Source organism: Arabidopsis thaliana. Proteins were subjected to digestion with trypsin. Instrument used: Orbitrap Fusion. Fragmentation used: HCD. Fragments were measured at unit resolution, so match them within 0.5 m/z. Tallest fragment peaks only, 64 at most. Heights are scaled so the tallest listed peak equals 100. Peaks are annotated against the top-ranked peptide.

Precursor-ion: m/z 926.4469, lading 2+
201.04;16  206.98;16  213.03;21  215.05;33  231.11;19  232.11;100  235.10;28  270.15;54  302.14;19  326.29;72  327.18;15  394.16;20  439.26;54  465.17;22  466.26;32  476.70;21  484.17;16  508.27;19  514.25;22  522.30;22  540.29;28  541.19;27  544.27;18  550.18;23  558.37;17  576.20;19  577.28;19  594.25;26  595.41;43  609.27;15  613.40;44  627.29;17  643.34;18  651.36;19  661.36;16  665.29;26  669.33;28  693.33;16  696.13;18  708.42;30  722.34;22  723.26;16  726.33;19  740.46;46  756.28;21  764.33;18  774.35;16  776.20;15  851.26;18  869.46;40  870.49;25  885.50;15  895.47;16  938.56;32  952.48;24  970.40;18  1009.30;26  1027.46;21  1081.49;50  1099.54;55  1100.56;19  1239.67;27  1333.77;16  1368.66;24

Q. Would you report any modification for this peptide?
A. No, none to report.

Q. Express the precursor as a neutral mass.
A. Applying (m/z − 1.00728) × 2 yields 1850.879 Da.

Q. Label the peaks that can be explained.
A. y2 +VN at 232.11; y4 +YA at 466.26; y11 at 1239.67; y12 +E at 1368.66; b6 at 613.40; b7 +L at 726.33; b10 +TEA at 1027.46; y5-H2O at 577.28; b3-H2O at 270.15; b7-H2O at 708.42; b9-H2O at 938.56; y5 or b6-H2O at 595.41

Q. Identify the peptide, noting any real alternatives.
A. SSLPVELTEAETEYAVN
Estimated probability: 99%
Next best: none